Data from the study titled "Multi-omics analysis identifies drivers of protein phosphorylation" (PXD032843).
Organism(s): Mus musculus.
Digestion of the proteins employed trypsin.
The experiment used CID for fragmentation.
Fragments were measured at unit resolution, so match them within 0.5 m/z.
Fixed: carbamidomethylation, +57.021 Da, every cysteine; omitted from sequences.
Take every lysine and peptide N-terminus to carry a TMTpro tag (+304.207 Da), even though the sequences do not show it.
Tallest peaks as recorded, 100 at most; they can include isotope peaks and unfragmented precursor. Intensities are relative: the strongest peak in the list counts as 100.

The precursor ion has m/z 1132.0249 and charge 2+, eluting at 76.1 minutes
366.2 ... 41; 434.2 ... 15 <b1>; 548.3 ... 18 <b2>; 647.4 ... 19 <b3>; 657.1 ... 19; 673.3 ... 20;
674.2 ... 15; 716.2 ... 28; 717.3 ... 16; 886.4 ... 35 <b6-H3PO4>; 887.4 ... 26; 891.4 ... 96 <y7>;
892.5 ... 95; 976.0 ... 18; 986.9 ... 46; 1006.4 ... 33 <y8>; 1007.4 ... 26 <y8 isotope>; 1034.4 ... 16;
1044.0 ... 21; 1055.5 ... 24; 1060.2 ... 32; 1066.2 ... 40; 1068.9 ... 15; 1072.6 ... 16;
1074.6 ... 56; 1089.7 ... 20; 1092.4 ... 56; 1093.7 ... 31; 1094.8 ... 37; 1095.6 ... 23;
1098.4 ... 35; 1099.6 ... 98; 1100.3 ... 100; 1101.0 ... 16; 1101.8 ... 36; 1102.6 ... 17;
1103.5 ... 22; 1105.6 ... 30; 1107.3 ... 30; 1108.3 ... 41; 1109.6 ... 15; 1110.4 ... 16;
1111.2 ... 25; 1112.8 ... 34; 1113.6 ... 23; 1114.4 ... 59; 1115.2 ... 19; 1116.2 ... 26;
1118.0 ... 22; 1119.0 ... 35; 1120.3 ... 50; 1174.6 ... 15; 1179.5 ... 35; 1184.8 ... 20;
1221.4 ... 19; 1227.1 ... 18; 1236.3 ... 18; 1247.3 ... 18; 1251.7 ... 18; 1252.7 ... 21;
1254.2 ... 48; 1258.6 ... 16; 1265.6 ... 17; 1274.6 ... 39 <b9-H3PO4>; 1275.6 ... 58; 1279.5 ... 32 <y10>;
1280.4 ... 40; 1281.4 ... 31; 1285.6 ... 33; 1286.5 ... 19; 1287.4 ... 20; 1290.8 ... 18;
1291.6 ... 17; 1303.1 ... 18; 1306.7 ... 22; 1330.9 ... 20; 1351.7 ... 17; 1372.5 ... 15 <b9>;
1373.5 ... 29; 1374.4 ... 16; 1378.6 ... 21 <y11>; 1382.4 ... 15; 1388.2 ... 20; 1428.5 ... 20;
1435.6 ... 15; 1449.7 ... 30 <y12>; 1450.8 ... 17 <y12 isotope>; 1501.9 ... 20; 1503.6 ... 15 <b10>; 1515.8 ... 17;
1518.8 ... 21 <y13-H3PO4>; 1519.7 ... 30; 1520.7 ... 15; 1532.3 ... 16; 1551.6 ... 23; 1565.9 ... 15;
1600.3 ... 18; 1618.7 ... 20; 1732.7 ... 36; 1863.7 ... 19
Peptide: ENVS[Phospho]AVCLDMQSLEQR (90%)
Calculated mass: 2262.0346 Da
Precursor error: +0.3 ppm
Share of listed intensity explained: 15%
Bond coverage: 9 of 15
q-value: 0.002
Source protein: Sodium/hydrogen exchanger 3 (Slc9a3, G3X939)
Position in protein: 585-600
Organism: Mus musculus